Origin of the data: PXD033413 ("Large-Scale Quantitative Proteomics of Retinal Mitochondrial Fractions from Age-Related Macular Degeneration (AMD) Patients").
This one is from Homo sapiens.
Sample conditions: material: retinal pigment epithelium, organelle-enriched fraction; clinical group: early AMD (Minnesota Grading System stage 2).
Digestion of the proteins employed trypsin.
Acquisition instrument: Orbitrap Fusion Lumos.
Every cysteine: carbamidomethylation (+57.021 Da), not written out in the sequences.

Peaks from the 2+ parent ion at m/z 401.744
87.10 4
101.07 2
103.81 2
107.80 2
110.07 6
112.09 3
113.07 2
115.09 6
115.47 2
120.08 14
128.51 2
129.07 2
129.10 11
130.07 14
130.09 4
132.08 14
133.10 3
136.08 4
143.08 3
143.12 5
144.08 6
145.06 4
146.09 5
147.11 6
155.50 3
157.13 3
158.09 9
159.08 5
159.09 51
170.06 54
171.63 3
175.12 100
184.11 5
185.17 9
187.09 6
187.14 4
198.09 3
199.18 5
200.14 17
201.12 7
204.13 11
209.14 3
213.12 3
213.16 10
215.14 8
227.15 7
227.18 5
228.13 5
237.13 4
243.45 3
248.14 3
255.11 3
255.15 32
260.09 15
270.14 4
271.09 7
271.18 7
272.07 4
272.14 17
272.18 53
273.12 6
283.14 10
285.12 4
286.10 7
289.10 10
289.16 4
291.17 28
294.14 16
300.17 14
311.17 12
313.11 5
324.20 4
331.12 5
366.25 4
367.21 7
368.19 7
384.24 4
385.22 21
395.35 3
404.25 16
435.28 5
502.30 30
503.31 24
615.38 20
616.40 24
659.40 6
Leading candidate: WLVLSGK (prob. 0.99)
Modifications: none | Formula: C39H63N9O9 | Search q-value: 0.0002 | Taxon: Homo sapiens | Residues whose order the peaks leave open: none
What each peak is:
- 129.10: y1-H2O
- 130.09: y1-NH3
- 147.11: y1
- 159.09: immonium W
- 204.13: y2
- 272.18: a2
- 291.17: y3
- 300.17: b2
- 404.25: y4
- 503.31: y5
- 616.40: y6